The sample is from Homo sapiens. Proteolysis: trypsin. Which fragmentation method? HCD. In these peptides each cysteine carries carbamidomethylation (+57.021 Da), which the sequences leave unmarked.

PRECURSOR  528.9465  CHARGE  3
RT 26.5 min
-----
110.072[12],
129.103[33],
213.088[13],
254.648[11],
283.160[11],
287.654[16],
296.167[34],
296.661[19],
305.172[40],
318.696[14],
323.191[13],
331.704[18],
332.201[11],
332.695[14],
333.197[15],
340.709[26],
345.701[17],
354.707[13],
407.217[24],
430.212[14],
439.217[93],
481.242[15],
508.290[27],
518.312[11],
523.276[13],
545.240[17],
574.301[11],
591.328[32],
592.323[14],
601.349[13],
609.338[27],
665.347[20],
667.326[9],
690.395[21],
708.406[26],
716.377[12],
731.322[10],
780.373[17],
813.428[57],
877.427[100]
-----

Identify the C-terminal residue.
Lysine [K].

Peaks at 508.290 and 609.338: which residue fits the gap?
Measured gap 101.048 versus residue mass 101.048: a match to threonine (T).

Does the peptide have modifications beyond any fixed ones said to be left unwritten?
Yes: oxidation on M9.

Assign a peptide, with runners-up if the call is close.
KEIHTVPDM[Oxidation]GKWK
Probability correct: 0.99

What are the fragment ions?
{"110.072": "immonium H", "129.103": "y1-H2O", "213.088": "internal PD", "254.648": "b4^2", "296.167": "b5-H2O^2", "296.661": "b5-NH3^2", "305.172": "b5^2", "333.197": "y2", "345.701": "b6-H2O^2", "354.707": "b6^2", "407.217": "y7-CH4SO^2", "430.212": "y7-H2O^2", "439.217": "y7^2", "481.242": "internal EIHT", "508.290": "b4", "518.312": "y4", "523.276": "precursor-NH3^3", "545.240": "internal PDM[Oxidation]GK", "591.328": "b5-H2O", "601.349": "y5-CH4SO", "609.338": "b5", "665.347": "y5", "690.395": "b6-H2O", "708.406": "b6", "716.377": "y6-CH4SO", "731.322": "internal PDM[Oxidation]GKW", "780.373": "y6", "813.428": "y7-CH4SO", "877.427": "y7"}

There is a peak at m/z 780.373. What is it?
m/z 780.373 is due to y6, that is, the last 6 residues (DMGKWK), charge 1+.

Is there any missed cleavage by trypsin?
Yes; the enzyme missed 2, after K1 and K11.